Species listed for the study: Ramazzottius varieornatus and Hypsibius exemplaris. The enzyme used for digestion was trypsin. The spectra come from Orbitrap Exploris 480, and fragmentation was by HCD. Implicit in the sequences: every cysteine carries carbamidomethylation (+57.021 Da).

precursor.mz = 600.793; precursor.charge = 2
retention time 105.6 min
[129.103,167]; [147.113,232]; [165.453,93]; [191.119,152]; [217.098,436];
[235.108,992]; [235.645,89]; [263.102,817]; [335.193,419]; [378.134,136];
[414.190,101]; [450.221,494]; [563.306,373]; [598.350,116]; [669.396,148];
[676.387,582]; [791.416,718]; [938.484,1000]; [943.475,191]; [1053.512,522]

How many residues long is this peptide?
Peptide length = 10 residues.

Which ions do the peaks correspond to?
- y1-H2O, 129.103
- y1, 147.113
- a2, 235.108
- b2, 263.102
- y3, 335.193
- y4, 450.221
- y5, 563.306
- y6, 676.387
- y7, 791.416
- y8, 938.484
- y9, 1053.512

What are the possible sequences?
{"FDFDLLDSTK": 0.99}